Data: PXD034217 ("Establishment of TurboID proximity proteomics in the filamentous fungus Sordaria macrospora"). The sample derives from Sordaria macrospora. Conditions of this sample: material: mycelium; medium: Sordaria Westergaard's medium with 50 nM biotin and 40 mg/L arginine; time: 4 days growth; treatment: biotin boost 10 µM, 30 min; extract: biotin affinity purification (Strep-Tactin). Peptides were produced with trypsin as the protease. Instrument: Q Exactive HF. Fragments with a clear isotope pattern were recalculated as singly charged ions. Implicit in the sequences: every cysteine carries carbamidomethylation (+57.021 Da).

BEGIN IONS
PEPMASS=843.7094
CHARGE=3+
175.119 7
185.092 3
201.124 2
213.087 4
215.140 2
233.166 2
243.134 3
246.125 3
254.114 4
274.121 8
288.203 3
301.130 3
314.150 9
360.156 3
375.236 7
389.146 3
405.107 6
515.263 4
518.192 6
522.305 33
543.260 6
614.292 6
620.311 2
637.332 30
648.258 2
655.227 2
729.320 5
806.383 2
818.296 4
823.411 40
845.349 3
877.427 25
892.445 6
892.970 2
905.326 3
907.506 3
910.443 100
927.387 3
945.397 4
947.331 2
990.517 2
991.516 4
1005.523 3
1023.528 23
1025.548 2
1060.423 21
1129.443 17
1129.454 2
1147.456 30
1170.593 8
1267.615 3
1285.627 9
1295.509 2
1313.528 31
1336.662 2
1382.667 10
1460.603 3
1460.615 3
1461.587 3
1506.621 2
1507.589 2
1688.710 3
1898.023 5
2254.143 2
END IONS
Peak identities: [(175.12, "y_1"), (288.20, "y_2"), (375.24, "y_3"), (522.31, "y_4"), (637.33, "y_5"), (823.41, "y_6"), (910.44, "y_7"), (1023.53, "y_8"), (1170.59, "y_9"), (1285.63, "y_10"), (1382.67, "y_11"), (243.13, "b_2"), (543.26, "b_4"), (614.29, "b_5"), (729.32, "b_6"), (945.40, "b_8"), (1060.42, "b_9"), (1147.46, "b_10"), (620.31, "y_5-NH3"), (806.38, "y_6-NH3"), (1005.52, "y_8-H2O"), (1267.62, "y_10-H2O"), (927.39, "b_8-H2O"), (1129.44, "b_10-H2O"), (1688.71, "b_15-H2O"), (215.14, "a_2"), (515.26, "a_4"), (185.09, "internal-SP"), (201.12, "internal-LS"), (213.09, "internal-PS(+27.99)"), (246.13, "internal-SW-CO"), (274.12, "internal-SW"), (301.13, "internal-YH"), (360.16, "internal-PS(+27.99)F"), (389.15, "internal-SWD")]
Candidate sequences:
* IEYHADDTDSPS(+27.99)FLSWDFSLR | 90%
Molecular formula: C114H157N27O39
Matched intensity: 74%
Cleavages seen: 17 of 20
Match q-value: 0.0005
Protein's organism: Sordaria macrospora
Observed mass: 2528.106 Da